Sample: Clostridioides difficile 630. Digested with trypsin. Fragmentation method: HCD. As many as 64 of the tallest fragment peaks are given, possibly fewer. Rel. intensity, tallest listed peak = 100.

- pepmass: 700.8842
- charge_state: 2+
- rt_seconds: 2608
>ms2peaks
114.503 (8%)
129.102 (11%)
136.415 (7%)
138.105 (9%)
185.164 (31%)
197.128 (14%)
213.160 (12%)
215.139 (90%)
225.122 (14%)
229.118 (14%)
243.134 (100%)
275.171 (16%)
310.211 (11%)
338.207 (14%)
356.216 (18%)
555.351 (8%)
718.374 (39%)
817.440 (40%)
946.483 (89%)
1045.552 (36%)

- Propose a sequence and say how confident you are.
  EILVEVDNTIGAK [99%]

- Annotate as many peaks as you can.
  y1-H2O 129.102
int LV-CO 185.164
int LV 213.160
a2 215.139
b2-H2O 225.122
int VE 229.118
b2 243.134
y3 275.171
b3-H2O 338.207
b3 356.216
y7 718.374
y8 817.440
y9 946.483
y10 1045.552

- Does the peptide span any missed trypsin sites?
  No.

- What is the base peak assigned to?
  m/z 243.134 represents b2, namely the first 2 residues (EI), charge 1+.

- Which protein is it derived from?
  Regulator of the sigma(E) factor (CD630_27290, Q183G5), residues 42 to 54.